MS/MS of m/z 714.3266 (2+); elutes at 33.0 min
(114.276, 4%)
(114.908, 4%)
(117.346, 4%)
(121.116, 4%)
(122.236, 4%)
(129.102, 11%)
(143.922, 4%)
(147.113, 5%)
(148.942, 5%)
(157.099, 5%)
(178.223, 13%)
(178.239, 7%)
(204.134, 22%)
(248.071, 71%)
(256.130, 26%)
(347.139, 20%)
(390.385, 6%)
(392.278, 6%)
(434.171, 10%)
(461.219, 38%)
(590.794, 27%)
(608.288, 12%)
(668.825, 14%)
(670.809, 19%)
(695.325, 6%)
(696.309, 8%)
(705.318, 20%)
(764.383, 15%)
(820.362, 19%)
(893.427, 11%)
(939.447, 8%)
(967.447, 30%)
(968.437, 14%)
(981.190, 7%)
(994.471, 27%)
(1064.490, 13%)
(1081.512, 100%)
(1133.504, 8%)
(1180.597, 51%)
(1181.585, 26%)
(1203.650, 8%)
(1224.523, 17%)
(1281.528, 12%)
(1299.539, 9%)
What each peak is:
ion	m/z
y(9)	1081.512
b(2)	248.071
y(10)	1180.597
y(4)	461.219
b(8)	967.447
y(10)²⁺	590.794
y(8)	994.471
y(2)	204.134
b(3)	347.139
parent-H2O²⁺	705.318
b(7)	820.362
y(11)²⁺	670.809
b(10)	1224.523
y(6)	764.383
b(9)	1064.490
b(11)	1281.528
y(5)	608.288
y(1)-H2O	129.102
y(7)	893.427
b(4)	434.171
y(1)	147.113
Assignment: SC[Carbamidomethyl]VSTERFPC[Carbamidomethyl]GK (prob. 99%)
Mods: carbamidomethylation on C2 and carbamidomethylation on C10; Theoretical neutral mass: 1426.6333 Da; Intensity explained: 74%; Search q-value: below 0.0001

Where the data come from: Enzyme used for proteolysis: trypsin. MS/MS on Orbitrap Fusion Lumos, fragmentation by HCD.